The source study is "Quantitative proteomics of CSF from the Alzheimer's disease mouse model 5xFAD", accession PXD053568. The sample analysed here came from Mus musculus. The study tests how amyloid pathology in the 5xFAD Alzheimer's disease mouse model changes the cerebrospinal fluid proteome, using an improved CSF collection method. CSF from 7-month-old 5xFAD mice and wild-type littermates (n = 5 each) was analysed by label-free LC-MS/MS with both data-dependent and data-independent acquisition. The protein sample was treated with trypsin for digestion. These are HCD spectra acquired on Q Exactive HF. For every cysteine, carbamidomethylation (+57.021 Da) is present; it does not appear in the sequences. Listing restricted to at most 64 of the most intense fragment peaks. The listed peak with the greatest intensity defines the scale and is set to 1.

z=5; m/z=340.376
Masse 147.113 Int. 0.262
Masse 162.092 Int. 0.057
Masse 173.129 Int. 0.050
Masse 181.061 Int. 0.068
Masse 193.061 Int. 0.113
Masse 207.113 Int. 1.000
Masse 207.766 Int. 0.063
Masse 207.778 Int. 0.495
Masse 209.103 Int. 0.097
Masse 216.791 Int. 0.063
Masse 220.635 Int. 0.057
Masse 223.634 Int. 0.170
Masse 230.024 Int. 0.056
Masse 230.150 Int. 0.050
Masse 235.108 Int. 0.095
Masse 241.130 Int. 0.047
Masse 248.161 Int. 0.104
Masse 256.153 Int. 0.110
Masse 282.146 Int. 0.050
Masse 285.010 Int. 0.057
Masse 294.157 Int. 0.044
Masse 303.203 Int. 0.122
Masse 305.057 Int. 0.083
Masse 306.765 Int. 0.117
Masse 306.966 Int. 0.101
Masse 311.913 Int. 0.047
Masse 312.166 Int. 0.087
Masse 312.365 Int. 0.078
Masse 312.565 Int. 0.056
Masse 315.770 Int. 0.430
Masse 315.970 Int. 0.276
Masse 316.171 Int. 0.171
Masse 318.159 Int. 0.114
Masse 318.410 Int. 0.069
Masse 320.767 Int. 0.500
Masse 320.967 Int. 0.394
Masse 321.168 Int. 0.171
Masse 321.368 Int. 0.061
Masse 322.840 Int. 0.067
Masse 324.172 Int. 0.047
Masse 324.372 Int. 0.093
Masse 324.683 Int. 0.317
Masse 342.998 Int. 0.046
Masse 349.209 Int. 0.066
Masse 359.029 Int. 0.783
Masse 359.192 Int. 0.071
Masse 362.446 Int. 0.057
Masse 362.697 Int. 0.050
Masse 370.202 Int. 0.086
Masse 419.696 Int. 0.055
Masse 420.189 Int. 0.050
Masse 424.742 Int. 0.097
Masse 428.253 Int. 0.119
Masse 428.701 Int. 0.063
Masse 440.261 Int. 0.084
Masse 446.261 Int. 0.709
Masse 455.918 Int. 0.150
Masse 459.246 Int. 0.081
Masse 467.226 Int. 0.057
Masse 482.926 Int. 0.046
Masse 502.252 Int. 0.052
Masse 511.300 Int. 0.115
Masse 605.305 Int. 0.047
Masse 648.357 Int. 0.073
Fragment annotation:
y1	147.113
y6 3+	216.791
y4 2+	220.635
y5 2+	256.153
y3	303.203
y6-NH3 2+	316.171
y6 2+	324.683
y10 3+	370.202
y8 2+	424.742
y4	440.261
y12 3+	455.918
y5	511.300
y6	648.357
Call: NM[Oxidation]ATRPYSIHAHGVK
How sure: 99%
Mods: oxidation on M2
Formula: C73H116N24O21S
Theoretical neutral mass: 1696.8468 Da
Explained intensity: 18%
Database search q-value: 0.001
Protein match: Ceruloplasmin (Cp, Q61147)
Position in protein: 821-835
Observed mass: 1696.844 Da